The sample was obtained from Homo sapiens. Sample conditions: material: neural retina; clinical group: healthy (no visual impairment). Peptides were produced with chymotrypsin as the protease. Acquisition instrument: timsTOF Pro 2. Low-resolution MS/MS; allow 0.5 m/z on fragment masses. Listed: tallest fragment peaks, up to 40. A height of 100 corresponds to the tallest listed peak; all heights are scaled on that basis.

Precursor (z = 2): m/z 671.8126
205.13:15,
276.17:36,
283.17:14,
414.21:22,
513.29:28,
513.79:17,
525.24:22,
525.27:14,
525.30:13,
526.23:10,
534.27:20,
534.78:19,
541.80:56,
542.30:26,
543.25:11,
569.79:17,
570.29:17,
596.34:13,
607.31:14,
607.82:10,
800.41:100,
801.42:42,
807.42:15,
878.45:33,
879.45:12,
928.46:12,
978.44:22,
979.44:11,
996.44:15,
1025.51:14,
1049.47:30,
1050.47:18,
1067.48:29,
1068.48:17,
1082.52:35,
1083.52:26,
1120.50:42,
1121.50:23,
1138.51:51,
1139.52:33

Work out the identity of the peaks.
205.13 (y1+) | 276.17 (y2+) | 800.41 (y7+) | 928.46 (y8+) | 1025.51 (y9+) | 513.29 (y9++) | 1082.52 (y10+) | 541.80 (y10++) | 607.31 (y11++) | 543.25 (b5+) | 996.44 (b9+) | 1067.48 (b10+) | 534.27 (b10++) | 1138.51 (b11+) | 569.79 (b11++) | 525.24 (b5-H2O+) | 978.44 (b9-H2O+) | 1049.47 (b10-H2O+) | 1120.50 (b11-H2O+) | 801.42 (y7+ isotope) | 1068.48 (b10+ isotope) | 1083.52 (y10+ isotope) | 1139.52 (b11+ isotope)

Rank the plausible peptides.
EMGPQPRAEAAW, 99%

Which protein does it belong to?
S-arrestin (SAG, P10523), residues 187 to 198.

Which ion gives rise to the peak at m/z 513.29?
m/z 513.29 is y9++: the last 9 residues (PQPRAEAAW), charge 2+.

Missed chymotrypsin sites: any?
Missed sites: 0.